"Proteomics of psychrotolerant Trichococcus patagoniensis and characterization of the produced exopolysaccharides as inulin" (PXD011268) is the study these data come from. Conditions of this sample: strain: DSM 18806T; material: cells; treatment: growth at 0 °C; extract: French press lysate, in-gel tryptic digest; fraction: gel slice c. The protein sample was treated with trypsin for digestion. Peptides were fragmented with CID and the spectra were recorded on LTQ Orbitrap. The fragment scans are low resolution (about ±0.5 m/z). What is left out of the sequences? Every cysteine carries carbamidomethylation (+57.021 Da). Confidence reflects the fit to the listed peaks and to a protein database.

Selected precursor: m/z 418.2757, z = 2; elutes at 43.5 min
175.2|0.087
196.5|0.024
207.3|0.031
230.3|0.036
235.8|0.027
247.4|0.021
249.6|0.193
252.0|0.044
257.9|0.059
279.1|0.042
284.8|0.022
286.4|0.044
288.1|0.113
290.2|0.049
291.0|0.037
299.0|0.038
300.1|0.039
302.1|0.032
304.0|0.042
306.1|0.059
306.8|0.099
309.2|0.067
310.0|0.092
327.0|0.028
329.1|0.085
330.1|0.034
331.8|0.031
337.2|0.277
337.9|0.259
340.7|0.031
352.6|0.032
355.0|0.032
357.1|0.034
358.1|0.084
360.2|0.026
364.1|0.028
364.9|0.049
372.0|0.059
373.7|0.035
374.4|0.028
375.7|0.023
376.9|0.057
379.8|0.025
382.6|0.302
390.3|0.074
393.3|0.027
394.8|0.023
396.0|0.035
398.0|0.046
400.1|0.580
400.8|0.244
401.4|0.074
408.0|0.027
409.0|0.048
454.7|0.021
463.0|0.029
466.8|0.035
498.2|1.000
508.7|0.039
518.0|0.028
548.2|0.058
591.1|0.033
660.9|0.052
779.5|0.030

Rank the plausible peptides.
1) [-17.0265]-QIIPIIR (almost certain)

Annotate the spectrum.
498.2 y4+, 337.9 b3+, 249.6 y4++, 288.1 y2+, 310.0 a3+, 175.2 y1+, 548.2 b5+

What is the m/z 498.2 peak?
That's y4+ at m/z 498.2, in other words the last 4 residues (PIIR), charge 1+.

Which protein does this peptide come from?
DEAD-box ATP-dependent RNA helicase CshB (cshB, A0A2T5ILC8), residues 30 to 36.

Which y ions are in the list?
y1, y2 and y4.

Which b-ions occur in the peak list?
b3 and b5.